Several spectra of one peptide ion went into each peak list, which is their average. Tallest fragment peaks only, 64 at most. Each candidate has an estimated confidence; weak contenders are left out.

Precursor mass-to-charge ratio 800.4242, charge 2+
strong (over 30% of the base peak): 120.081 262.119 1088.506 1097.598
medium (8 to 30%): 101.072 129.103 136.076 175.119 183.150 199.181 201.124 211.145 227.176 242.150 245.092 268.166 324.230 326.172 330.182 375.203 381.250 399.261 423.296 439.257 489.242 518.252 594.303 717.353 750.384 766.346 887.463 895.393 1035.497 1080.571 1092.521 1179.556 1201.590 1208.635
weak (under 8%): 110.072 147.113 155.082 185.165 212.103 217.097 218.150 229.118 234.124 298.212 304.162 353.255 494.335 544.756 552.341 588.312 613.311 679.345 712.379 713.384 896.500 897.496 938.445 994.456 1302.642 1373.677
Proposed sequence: LLATLPANEMLEER, probability 0.90
Modified residues: none
Elemental formula: C69H118N18O23S
Intensity explained: 28%
Bonds covered: 6 of 13
Protein match: Bacteriophage adsorption protein A (nfrA, P31600)
Interpreted peaks:
| m/z | ion |
|---|---|
| 175.119 | y1 |
| 199.181 | a2 |
| 227.176 | b2 |
| 298.212 | b3 |
| 304.162 | y2 |
| 381.250 | b4-H2O |
| 399.261 | b4 |
| 494.335 | b5-H2O |
| 544.756 | y9++ |
| 1088.506 | y9 |
| 1201.590 | y10 |
| 1302.642 | y11 |
| 1373.677 | y12 |

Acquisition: The material is from Escherichia coli. Fragmented by HCD.